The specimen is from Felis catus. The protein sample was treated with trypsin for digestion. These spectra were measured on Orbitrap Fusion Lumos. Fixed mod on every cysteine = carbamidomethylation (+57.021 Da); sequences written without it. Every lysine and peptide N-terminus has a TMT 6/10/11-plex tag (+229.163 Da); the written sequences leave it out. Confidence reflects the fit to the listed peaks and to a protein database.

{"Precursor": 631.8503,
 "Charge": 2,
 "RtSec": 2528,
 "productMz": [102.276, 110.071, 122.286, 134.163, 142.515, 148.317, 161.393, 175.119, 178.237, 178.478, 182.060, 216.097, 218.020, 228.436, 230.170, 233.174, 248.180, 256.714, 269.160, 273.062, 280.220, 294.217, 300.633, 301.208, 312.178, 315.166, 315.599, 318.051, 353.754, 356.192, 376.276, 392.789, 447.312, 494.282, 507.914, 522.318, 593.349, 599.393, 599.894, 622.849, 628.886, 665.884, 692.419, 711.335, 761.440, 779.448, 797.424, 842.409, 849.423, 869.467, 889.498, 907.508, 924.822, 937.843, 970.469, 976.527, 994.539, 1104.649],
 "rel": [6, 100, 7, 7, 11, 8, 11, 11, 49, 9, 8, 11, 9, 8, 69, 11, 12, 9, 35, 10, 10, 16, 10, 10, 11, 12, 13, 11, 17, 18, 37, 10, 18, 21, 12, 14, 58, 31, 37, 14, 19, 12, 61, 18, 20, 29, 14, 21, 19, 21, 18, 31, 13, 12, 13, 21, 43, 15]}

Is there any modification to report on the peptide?
No modifications to list.

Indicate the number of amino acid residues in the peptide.
9 residues in total.

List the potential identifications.
  TYVVSQSHL [99%]

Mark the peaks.
* 110.071 = H immonium
* 230.170 = tag ion
* 269.160 = y2
* 315.166 = internal VSQ
* 356.192 = y3
* 494.282 = b2
* 593.349 = b3
* 622.849 = precursor-H2O(2+)
* 692.419 = b4
* 761.440 = b5-H2O
* 779.448 = b5
* 889.498 = b6-H2O
* 907.508 = b6
* 976.527 = b7-H2O
* 994.539 = b7

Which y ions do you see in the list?
y2 and y3.

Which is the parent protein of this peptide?
Acyl-coenzyme A diphosphatase NUDT19 (NUDT19, A0ABI7W7I0), residues 360 to 368.